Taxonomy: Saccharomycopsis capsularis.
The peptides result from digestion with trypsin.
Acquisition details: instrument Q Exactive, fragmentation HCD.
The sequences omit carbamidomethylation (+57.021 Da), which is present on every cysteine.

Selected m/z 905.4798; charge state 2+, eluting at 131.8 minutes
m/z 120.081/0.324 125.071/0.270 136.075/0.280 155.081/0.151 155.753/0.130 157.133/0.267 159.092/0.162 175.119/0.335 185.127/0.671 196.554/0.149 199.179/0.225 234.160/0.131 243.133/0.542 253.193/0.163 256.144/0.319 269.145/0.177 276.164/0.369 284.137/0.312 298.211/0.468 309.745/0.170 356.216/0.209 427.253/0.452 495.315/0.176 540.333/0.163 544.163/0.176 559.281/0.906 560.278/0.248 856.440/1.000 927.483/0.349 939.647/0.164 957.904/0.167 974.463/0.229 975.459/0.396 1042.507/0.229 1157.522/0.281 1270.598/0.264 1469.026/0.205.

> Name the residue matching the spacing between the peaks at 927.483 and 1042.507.
The step is 115.024; aspartate (D) has residue mass 115.027 and matches it.

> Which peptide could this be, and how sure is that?
ALLELLDDAPVTPGETR
Confidence: 99%

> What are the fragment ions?
155.08 is int. PG; 157.13 is a2; 175.12 is y1; 185.13 is b2; 243.13 is int. LE; 276.16 is y2; 298.21 is b3; 356.22 is int. LLE; 427.25 is b4; 540.33 is b5; 559.28 is y5; 856.44 is y8; 927.48 is y9; 1042.51 is y10; 1157.52 is y11; 1270.60 is y12

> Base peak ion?
At m/z 856.440 the ion is y8, which denotes the last 8 residues (PVTPGETR), charge 1+.

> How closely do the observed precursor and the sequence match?
Expected m/z 905.4833; deviation -3.8 ppm.

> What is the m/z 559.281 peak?
Ion y5 is the peak at m/z 559.281: the last 5 residues (PGETR), charge 1+.

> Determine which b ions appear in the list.
b2, b3, b4 and b5.